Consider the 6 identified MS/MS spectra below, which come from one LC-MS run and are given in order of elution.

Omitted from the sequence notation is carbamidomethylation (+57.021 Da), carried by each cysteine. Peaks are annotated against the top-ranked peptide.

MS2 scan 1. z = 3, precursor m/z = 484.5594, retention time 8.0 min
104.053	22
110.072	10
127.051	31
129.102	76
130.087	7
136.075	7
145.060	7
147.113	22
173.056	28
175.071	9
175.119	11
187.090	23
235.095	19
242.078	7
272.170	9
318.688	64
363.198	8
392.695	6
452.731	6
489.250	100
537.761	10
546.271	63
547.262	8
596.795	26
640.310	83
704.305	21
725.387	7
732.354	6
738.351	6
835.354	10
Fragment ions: 489.250 y8++, 640.310 y11++, 318.688 y5++, 546.271 y9++, 173.056 b2, 596.795 y10++, 175.119 y1, 110.072 immonium H, 537.761 y9-NH3++, 272.170 y2, 145.060 a2, 242.078 b3-H2O
Possible peptides:
1. GDSTNPEDARHPR, probability 99%
Elemental formula: C57H90N22O23 | Error: +1.0 ppm | Matched intensity: 59% | Protein match: DAD domain-containing protein (A0A7M7M662)

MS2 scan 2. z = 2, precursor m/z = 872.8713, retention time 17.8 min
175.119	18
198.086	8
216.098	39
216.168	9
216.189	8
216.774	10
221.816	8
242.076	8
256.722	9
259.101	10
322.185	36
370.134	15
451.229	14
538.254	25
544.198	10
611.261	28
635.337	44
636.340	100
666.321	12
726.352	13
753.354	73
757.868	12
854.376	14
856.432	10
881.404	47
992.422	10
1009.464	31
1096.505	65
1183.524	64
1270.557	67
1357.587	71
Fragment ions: 753.354 y6, 1357.587 y12, 1270.557 y11, 1096.505 y9, 1183.524 y10, 881.404 y7, 216.098 int(SQ), 322.185 y2, 1009.464 y8, 538.254 y4, 175.119 y1, 370.134 b4-H2O, 451.229 y3, 666.321 y5, 992.422 y8-NH3, 544.198 b6-H2O, 198.086 int(SQ-H2O), 242.076 b3-H2O
Possible peptides:
1. GDSQSSSSQQSQSEFR, probability 99%
Elemental formula: C67H105N23O32 | Error: -0.9 ppm | Matched intensity: 69%

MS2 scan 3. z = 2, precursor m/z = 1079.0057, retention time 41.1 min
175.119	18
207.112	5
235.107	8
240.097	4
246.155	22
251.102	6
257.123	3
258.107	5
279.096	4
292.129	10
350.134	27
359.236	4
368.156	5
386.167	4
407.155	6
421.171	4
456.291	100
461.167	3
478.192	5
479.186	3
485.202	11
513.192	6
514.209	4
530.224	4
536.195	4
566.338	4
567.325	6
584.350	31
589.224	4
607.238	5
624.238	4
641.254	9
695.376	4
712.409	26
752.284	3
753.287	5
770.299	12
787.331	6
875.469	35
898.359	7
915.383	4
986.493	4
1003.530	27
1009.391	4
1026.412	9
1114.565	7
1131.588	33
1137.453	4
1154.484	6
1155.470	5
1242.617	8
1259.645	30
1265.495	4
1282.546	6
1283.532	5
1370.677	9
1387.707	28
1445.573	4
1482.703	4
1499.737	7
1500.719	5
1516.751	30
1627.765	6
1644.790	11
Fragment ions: 456.291 y4, 875.469 y7, 1131.588 y9, 584.350 y5, 1259.645 y10, 1516.751 y12, 1387.707 y11, 350.134 b3, 1003.530 y8, 712.409 y6, 246.155 y2, 175.119 y1, 770.299 b6, 485.202 a4, 1644.790 y13, 292.129 int(YQ), 1026.412 b8, 641.254 b5, 1370.677 y11-NH3, 235.107 b2, 1242.617 y10-NH3, 1114.565 y9-NH3, 1499.737 y12-NH3, 898.359 b7, 251.102 int(DY-CO), 567.325 y5-NH3, 407.155 int(DYQ), 1154.484 b9, 513.192 b4, 1627.765 y13-NH3, 368.156 int(QEQ-H2O), 478.192 int(ADYQ), 258.107 int(QE), 207.112 a2, 279.096 int(DY), 695.376 y6-NH3, 240.097 int(QE-H2O), 536.195 int(DYQE), 1009.391 b8-NH3, 421.171 int(YQE), 1265.495 b10-NH3, 359.236 y3, 386.167 int(QEQ), 1137.453 b9-NH3, 986.493 y8-NH3, 752.284 b6-H2O, 257.123 int(QQ)
Possible peptides:
1. YADYQEQQQQYQQPIAR, probability 90%
Elemental formula: C94H137N27O32 | Error: +2.1 ppm | Matched intensity: 89%

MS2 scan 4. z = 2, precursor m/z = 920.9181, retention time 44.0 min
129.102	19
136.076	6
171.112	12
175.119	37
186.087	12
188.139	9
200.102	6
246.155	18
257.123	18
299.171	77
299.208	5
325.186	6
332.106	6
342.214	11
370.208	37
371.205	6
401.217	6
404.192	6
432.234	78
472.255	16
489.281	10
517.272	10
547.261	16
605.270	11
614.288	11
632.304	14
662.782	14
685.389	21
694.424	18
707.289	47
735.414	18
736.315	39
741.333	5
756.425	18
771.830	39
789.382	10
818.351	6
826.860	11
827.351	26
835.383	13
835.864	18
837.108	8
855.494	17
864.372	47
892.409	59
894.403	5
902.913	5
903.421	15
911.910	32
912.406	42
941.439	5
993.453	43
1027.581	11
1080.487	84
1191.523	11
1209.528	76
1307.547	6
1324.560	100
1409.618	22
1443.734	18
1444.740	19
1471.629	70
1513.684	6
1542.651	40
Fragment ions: 1324.560 y11, 1080.487 y9, 432.234 y3, 299.171 b3, 1209.528 y10, 1471.629 y12, 892.409 y7, 864.372 y15++, 707.289 y5, 993.453 y8, 912.406 p-NH3++, 1542.651 y13, 771.830 y13++, 736.315 y12++, 175.119 y1, 370.208 b4, 911.910 p-H2O++, 827.351 y14-NH3++, 246.155 y2, 835.864 y14++, 257.123 int(GQA), 547.261 y4, 662.782 y11++, 632.304 b6, 835.383 y6, 186.087 int(GQ), 171.112 b2, 826.860 y14-H2O++, 605.270 y10++, 614.288 b6-H2O, 342.214 a4, 1191.523 y10-H2O, 489.281 a5, 517.272 b5, 200.102 int(QA), 818.351 y6-NH3, 404.192 int(GQAF), 332.106 int(DES)
Possible peptides:
1. LGQAFDESTGKCDWAR, probability 99%
Elemental formula: C78H117N23O27S | Error: +0.4 ppm | Matched intensity: 80%

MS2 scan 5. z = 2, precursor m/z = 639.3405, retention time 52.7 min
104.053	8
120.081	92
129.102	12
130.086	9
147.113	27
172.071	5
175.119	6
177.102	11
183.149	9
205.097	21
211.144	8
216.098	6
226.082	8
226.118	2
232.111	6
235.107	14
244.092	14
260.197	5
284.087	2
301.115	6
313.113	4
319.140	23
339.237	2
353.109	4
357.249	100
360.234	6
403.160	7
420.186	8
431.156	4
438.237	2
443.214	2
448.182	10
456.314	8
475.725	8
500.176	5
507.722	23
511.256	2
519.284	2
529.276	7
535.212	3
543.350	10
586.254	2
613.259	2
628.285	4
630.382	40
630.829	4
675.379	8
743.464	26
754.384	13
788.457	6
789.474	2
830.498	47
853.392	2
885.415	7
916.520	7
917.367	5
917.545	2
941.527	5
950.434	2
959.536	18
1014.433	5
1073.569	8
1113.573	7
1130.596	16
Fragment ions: 357.249 y3, 120.081 immonium F, 830.498 y8, 630.382 y6, 147.113 y1, 743.464 y7, 319.140 b3, 205.097 b2, 959.536 y9, 1130.596 y11, 244.092 int(NE), 129.102 y1-H2O, 177.102 a2, 448.182 b4, 543.350 y5, 183.149 int(PI-CO), 130.086 y1-NH3, 211.144 int(PI), 456.314 y4, 420.186 a4, 226.082 int(NE-H2O), 216.098 int(NE-CO), 301.115 int(GNE), 941.527 y9-H2O, 172.071 int(GN), 260.197 y2, 431.156 b4-NH3, 630.829 p-NH3++, 535.212 b5, 339.237 y3-H2O
Possible peptides:
1. FGNESLSSVPIK, probability 99%
Elemental formula: C57H92N14O19 | Error: +0.1 ppm | Matched intensity: 74% | Protein match: Tyrosinase copper-binding domain-containing protein (100116823, A0A7M6UVN2)

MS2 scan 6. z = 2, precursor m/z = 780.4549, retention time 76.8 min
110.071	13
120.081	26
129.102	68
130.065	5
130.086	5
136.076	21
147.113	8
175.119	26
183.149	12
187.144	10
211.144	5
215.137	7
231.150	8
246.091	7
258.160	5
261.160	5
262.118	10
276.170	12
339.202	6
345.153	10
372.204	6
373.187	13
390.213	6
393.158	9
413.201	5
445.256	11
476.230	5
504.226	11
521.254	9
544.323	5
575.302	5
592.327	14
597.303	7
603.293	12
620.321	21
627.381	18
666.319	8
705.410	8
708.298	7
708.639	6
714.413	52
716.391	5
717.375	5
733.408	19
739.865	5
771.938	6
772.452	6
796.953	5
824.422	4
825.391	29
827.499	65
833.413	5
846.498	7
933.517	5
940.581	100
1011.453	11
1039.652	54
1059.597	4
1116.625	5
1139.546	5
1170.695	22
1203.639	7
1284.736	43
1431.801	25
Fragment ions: 940.581 y8, 827.499 y7, 1039.652 y9, 714.413 y6, 1284.736 y11, 175.119 y1, 120.081 immonium F, 1431.801 y12, 1170.695 y10, 620.321 b5, 733.408 b6, 627.381 y5, 592.327 a5, 373.187 b3-NH3, 183.149 int(PI-CO), 603.293 b5-NH3, 276.170 b2, 504.226 b4-NH3, 262.118 int(FN), 521.254 b4, 393.158 int(FNM), 705.410 a6, 846.498 b7, 246.091 int(NM), 771.938 p-NH3++, 390.213 b3, 372.204 b3-H2O, 211.144 int(PI), 258.160 b2-H2O, 933.517 b8
Possible peptides:
1. KFNMVIISPILER, probability 99%
Elemental formula: C72H122N18O18S | Error: +3.0 ppm | Matched intensity: 66% | Protein match: Beta-ureidopropionase (100114526, A0A7M7G229)

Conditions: The sample comes from Nasonia vitripennis. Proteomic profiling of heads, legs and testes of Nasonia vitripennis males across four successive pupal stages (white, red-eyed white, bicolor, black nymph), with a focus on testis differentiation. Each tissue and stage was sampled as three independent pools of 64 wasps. Cleavage enzyme: trypsin. MS used: Q Exactive HF.